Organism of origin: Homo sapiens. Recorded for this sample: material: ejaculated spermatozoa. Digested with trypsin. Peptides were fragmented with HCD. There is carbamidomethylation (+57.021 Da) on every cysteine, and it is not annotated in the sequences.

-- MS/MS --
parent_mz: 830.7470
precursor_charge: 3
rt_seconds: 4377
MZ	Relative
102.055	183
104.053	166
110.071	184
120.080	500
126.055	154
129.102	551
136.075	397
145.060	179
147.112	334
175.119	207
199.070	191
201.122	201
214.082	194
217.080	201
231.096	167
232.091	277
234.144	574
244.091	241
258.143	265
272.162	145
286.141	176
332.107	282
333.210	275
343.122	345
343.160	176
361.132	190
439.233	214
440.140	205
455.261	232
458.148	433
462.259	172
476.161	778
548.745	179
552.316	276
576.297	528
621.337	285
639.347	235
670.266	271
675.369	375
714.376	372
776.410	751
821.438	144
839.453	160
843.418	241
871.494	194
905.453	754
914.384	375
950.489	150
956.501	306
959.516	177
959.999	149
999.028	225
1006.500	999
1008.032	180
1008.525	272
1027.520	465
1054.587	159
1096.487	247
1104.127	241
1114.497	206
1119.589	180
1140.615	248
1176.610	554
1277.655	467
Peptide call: SGSEDPPPFLSVTGLTETVNEVSK
Assignment confidence: 99%
Monoisotopic mass: 2489.2173 Da; Precursor mass error: +0.7 ppm; Protein: T-complex protein 11 homolog (TCP11, Q8WWU5); Precursor neutral mass: 2489.219 Da
Fragment assignments:
1006.50: y9+
476.16: b5+
905.45: y8+
776.41: y7+
234.14: y2+
1176.61: y11+
129.10: y1-H2O+
576.30: y5+
120.08: immonium F
1277.66: y12+
458.15: b5-H2O+
675.37: y6+
914.38: b9+
343.12: b4-H2O+
147.11: y1+
332.11: internal SED
232.09: b3+
552.32: internal PPPFL
333.21: y3+
1008.53: y19++ isotope
670.27: b7+
258.14: internal VTG
1096.49: b11-H2O+
244.09: internal NE
639.35: internal PPPFLS
455.26: internal PPFL
999.03: y19-H2O++
439.23: internal PPPF
1114.50: b11+
201.12: internal LS
217.08: internal SE
214.08: b3-H2O+
199.07: internal SE-H2O
361.13: b4+
102.06: immonium E
1008.03: y19++
1119.59: y10+
145.06: b2+
959.52: y18++
343.16: internal VNE
462.26: y4+
231.10: internal TE
272.16: internal TGL